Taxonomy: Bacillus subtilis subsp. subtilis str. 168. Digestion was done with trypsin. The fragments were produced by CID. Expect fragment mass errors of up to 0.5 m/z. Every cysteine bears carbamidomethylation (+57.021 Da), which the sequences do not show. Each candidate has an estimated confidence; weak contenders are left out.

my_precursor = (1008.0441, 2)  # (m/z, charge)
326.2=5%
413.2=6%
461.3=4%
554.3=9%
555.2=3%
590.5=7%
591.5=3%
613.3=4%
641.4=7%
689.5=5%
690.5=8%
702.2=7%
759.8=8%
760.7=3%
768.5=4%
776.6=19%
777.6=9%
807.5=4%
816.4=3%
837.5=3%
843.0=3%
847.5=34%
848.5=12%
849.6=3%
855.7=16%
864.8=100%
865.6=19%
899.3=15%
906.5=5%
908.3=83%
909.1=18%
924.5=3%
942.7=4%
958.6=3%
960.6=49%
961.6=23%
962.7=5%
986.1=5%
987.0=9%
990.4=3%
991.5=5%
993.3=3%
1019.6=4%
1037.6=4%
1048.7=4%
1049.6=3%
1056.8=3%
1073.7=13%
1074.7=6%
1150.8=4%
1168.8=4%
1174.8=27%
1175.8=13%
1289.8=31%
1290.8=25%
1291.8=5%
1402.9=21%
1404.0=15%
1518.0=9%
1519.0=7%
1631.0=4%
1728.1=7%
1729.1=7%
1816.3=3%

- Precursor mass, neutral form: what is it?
  The neutral mass is 2014.074 Da, from (m/z − 1.00728) × 2.

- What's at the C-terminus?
  Arginine, written R.

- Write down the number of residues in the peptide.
  Peptide length = 19 residues.

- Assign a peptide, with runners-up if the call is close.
  TVSPLDIDTIIASVEKTGR (high)

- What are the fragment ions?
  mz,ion
461.3,y4
590.5,y5 +E
689.5,y6 +V
776.6,y7 +S
847.5,y8 +A
960.6,y9 +I
1073.7,y10 +I
1174.8,y11 +T
1289.8,y12 +D
1402.9,y13 +I
702.2,y13++
1518.0,y14 +D
759.8,y14++
1631.0,y15 +L
1728.1,y16 +P
864.8,y16++
908.3,y17++ +S
613.3,b6
1168.8,b11
1056.8,y10-NH3
855.7,y16-H2O++
899.3,y17-H2O++
924.5,b9-H2O
1037.6,b10-H2O
1150.8,b11-H2O
591.5,y5 isotope
777.6,y7 isotope
848.5,y8 isotope
961.6,y9 isotope
1074.7,y10 isotope
1175.8,y11 isotope
1290.8,y12 isotope
1404.0,y13 isotope
1519.0,y14 isotope
1729.1,y16 isotope

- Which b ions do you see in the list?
  b6 and b11.

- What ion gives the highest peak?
  The peak at m/z 864.8 is assigned to y16++, which represents the last 16 residues (PLDIDTIIASVEKTGR), charge 2+.

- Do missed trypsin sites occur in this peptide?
  1 (after K16).